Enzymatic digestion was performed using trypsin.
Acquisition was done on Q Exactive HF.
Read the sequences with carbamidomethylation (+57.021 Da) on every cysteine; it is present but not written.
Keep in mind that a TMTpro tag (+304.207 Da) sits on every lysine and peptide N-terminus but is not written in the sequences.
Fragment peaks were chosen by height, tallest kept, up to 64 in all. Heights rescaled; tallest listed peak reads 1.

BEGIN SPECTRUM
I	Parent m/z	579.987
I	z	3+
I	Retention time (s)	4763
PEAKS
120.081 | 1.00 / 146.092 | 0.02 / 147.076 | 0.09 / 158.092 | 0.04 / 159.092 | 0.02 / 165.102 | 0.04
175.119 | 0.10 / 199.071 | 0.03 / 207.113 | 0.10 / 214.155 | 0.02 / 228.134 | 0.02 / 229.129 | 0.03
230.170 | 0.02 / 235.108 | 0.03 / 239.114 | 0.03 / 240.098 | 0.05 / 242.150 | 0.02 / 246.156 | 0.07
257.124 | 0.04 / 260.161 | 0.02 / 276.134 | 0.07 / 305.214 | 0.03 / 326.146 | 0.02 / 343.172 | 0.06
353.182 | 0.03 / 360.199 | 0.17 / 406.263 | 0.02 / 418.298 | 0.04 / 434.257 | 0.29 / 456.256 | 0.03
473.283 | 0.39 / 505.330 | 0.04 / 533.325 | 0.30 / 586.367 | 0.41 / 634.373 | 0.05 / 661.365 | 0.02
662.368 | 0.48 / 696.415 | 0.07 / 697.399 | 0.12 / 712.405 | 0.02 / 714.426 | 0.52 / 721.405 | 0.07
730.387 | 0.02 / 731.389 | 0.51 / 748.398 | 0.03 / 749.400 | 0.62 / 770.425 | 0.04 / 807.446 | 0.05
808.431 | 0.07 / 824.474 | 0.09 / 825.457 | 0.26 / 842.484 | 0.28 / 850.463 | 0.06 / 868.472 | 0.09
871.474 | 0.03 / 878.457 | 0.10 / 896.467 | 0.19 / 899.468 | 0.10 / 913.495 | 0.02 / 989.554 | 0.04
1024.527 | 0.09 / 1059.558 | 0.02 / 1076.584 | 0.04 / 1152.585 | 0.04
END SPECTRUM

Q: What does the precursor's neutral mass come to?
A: The value is 1736.939 Da, the product of (m/z − 1.00728) and 3.

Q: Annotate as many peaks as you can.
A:
120.081	imm(F)
158.092	y1-NH3+
175.119	y1+
207.113	internal-SF-CO
214.155	internal-QL-CO
228.134	internal-LN
229.129	y2-NH3+
235.108	internal-SF
242.150	internal-QL
246.156	y2+
257.124	internal-QQ
276.134	internal-FQ
305.214	whole tag
343.172	y3-NH3+
360.199	y3+
406.263	a1+
434.257	b1+
456.256	y4-NH3+
473.283	y4+
505.330	a2+
533.325	b2+
586.367	y5+
634.373	a3+
662.368	b3+
697.399	y6-NH3+
714.426	y6+
721.405	a4+
731.389	b4-H2O+
749.400	b4+
825.457	y7-NH3+
842.484	y7+
868.472	a5+
878.457	b5-H2O+
896.467	b5+
989.554	y8+
1024.527	b6+
1059.558	y9-NH3+
1076.584	y9+
1152.585	b7+

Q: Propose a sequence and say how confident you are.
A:
#1 EVESFQQLLNAR, probability 99%

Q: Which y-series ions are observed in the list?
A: y1, y2, y3, y4, y5, y6, y7, y8 and y9.

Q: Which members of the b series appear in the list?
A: b1, b2, b3, b4, b5, b6 and b7.

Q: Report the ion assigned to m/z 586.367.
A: The identity of the m/z 586.367 peak is y5+: the last 5 residues (LLNAR), charge 1+.